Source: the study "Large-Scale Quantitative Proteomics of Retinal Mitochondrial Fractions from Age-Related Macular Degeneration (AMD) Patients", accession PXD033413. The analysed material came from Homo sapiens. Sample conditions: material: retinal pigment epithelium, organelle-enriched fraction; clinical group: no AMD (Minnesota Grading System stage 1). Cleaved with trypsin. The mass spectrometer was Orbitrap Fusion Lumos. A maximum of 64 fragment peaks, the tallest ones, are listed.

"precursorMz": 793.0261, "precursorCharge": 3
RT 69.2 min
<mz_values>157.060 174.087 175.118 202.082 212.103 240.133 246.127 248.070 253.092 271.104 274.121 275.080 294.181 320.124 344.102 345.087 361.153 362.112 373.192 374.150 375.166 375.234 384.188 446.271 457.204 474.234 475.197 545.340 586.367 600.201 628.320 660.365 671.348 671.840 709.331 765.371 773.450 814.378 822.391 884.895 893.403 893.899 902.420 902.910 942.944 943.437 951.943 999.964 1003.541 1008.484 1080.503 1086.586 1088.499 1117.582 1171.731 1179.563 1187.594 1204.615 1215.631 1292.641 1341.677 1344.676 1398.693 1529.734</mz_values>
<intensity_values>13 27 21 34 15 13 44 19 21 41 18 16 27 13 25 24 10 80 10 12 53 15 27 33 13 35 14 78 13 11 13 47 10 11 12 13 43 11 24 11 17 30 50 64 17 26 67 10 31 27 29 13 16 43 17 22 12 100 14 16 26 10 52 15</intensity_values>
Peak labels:
ion	m/z
a2	174.087
y1	175.118
b2	202.082
C[Carbamidomethyl]I-CO internal	246.127
SC[Carbamidomethyl] internal	248.070
C[Carbamidomethyl]I internal	274.121
C[Carbamidomethyl]N internal	275.080
b3-H2O	344.102
b3-NH3	345.087
SC[Carbamidomethyl]I internal	361.153
b3	362.112
C[Carbamidomethyl]IV internal	373.192
VC[Carbamidomethyl]N internal	374.150
y3	375.234
y4	446.271
b4	475.197
y5	545.340
y6	660.365
y14(2+)	765.371
y7	773.450
y15(2+)	822.391
y16-H2O(2+)	893.403
y16-NH3(2+)	893.899
y17-H2O(2+)	942.944
y17-NH3(2+)	943.437
y17(2+)	951.943
y18-NH3(2+)	999.964
y9	1003.541
y18(2+)	1008.484
y19(2+)	1088.499
y10	1117.582
y11-NH3	1187.594
y11	1204.615
y12	1341.677
y13	1398.693
y14	1529.734
Proposed sequence: NSC[Carbamidomethyl]IVC[Carbamidomethyl]NMGHSNTEIDVASLR, 99%
Chemical formula: C94H157N31O35S3
Precursor error: -2.3 ppm
Intensity explained: 65%
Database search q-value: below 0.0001
Source protein: Adenosylhomocysteinase 3 (AHCYL2, Q96HN2)
Measured neutral mass: 2376.056 Da
Order not fixed by the main ion series: N1-S2, V5-C6, T13-E14, S19-L20